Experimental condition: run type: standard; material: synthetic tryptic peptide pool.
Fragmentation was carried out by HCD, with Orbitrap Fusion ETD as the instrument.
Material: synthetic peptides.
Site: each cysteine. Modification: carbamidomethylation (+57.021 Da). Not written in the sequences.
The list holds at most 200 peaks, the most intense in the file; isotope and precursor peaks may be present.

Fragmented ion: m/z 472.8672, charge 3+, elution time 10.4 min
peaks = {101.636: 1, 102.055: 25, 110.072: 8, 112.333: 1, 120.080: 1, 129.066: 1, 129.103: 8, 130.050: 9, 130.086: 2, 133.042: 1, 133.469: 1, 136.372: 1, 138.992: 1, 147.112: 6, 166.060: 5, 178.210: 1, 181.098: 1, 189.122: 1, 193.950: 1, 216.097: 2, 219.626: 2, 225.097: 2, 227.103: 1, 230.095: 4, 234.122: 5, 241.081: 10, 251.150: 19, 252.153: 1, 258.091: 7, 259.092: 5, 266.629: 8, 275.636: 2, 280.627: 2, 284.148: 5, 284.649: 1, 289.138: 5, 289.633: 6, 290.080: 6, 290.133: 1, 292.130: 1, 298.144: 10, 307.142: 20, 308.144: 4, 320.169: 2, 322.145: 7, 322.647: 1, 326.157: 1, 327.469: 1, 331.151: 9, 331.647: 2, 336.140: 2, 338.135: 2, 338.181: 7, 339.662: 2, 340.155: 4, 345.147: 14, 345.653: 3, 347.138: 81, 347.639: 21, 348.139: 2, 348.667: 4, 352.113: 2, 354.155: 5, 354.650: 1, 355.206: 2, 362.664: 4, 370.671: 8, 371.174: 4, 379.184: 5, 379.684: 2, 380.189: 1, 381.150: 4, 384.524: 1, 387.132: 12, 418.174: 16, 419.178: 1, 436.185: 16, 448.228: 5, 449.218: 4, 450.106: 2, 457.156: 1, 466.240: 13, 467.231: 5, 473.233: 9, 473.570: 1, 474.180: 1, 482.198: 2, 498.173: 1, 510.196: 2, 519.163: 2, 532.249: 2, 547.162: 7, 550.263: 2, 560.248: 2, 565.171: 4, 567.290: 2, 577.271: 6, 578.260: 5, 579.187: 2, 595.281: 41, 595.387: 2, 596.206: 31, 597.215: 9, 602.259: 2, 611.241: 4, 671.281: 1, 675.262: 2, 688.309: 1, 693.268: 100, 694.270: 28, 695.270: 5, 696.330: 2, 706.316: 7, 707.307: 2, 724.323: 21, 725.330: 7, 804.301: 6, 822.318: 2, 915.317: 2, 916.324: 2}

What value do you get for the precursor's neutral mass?
The expression (m/z − 1.00728) × 3 evaluates to 1415.580 Da.

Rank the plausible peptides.
1) IHSQEEPCECK | 0.99

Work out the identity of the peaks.
102.06 immonium E
110.07 immonium H
129.10 y1-H2O
130.09 y1-NH3
133.04 immonium C(cam)
147.11 y1
216.10 internal-SQ
225.10 internal-HS
227.10 internal-EP
230.10 internal-PC-CO
241.08 internal-EE-H2O
251.15 b2
252.15 b2 M+1
258.09 internal-PC
259.09 internal-EE
289.14 b5-H2O^2
289.63 b5-NH3^2
290.08 internal-CE
290.13 b5-NH3^2 M+1
298.14 b5^2
307.14 y2
308.14 y2 M+1
320.17 b3-H2O
338.14 y5-H2O^2
338.18 b3
347.14 y5^2
347.64 y5^2 M+1
348.14 y5^2 M+2
354.16 b6-NH3^2
354.65 b6-NH3^2 M+1
362.66 b6^2
387.13 internal-EPC
418.17 y3-H2O
419.18 y3-H2O M+1
436.19 y3
448.23 b4-H2O
449.22 b4-NH3
450.11 internal-CEC
466.24 b4
474.18 internal-SQEE
482.20 b8-H2O^2
547.16 internal-PCEC
567.29 a5
577.27 b5-H2O
578.26 b5-NH3
579.19 y4-NH3
595.28 b5
675.26 y5-H2O
693.27 y5
694.27 y5 M+1
695.27 y5 M+2
696.33 a6
706.32 b6-H2O
707.31 b6-H2O M+1
724.32 b6
725.33 b6 M+1
804.30 y6-H2O
822.32 y6

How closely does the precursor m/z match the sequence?
m/z calculated: 472.8676. Resulting error: -0.8 ppm.